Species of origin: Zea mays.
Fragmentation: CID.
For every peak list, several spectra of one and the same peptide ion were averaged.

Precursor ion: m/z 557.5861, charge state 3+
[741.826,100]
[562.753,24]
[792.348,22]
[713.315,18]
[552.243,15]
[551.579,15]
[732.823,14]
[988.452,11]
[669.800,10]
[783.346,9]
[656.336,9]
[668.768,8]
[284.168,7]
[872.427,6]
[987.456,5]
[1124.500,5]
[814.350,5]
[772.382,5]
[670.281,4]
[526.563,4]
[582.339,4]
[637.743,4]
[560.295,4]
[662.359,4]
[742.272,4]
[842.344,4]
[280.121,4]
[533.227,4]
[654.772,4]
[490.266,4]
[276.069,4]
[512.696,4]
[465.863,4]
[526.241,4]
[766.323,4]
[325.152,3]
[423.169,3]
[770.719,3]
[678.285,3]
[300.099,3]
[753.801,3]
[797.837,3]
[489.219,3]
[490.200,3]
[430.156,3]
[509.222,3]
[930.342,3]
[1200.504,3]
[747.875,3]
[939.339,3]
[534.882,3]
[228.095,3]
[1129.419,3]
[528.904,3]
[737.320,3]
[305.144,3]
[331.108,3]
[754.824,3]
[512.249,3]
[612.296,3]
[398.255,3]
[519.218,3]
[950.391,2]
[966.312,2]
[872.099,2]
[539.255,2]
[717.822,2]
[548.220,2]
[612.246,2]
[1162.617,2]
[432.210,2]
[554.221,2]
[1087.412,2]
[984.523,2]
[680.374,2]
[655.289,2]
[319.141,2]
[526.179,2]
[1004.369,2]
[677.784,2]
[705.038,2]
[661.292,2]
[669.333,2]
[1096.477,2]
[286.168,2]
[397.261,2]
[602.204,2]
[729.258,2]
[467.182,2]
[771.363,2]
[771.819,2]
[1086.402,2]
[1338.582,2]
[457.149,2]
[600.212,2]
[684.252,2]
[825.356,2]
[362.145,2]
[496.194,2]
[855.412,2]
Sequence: STGSDVHDTDMQIHK (0.99)
PTMs: none
Matched intensity: 50%
Stretches of unproven order: D5-V6, D10-Q12, H14-K15
Annotation: y2 (284.168); y6 (771.363); y7 (872.427); y8 (987.456); y9 (1124.500); y9++ (562.753); y11 (1338.582); y11++ (669.800); y12++ (713.315); y13++ (741.826); y14++ (792.348); b12++ (637.743); y11-NH3++ (661.292); y13-H2O++ (732.823); y14-H2O++ (783.346); b3-H2O (228.095); b5-H2O (430.156); b14-H2O++ (753.801); precursor-H2O+++ (551.579); DVHD internal (467.182)